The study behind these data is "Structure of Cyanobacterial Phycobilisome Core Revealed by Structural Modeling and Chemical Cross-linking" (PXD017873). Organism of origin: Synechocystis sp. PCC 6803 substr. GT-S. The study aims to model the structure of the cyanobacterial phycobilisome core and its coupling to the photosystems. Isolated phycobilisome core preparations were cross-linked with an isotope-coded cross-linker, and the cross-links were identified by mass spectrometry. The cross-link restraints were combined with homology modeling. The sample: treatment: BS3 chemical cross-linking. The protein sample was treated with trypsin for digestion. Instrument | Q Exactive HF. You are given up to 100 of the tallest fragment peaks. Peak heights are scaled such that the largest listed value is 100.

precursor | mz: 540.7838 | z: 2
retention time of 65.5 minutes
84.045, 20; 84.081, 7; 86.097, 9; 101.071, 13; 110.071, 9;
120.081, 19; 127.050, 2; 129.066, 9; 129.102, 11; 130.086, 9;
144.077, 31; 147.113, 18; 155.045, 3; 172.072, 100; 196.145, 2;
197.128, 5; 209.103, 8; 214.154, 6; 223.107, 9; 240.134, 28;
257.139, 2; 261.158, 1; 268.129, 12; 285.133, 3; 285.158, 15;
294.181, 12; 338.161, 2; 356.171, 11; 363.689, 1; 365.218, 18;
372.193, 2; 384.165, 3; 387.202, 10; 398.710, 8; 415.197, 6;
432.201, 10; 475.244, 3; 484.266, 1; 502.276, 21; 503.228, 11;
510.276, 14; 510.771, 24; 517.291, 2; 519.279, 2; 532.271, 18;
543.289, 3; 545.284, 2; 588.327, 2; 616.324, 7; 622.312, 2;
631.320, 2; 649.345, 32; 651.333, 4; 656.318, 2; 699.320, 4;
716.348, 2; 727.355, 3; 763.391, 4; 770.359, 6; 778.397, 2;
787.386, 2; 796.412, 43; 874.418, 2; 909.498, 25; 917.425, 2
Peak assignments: y1 +K (147.113); y2 +F (294.181); y3 +A (365.218); y4 +H (502.276); y5 +F (649.345); y6 +F (796.412); y6++ (398.710); y7 +I (909.498); b1 +[Carbamyl]-Q (172.072); b2 +I (285.158); b5 +FFH (716.348); b6 +A (787.386); y1-H2O (129.102); y1-NH3 (130.086); y4-H2O (484.266); b2-NH3 (268.129); b3-NH3 (415.197); b5-NH3 (699.320); b6-NH3 (770.359); b7-NH3 (917.425); a1 (144.077); precursor-NH3++ (532.271); int. HA (209.103); int. FH-CO (257.139); int. IF (261.158); int. FH (285.133); int. FHA (356.171); int. FFH (432.201); int. IFFH (545.284); imm Q-NH3 (84.045); imm K-NH3 (84.081); imm L/I (86.097); imm Q (101.071); imm H (110.071); imm F (120.081)
Proposed peptide: [Carbamyl]-QIFFHAFK, fair
Measured neutral mass: 1079.553 Da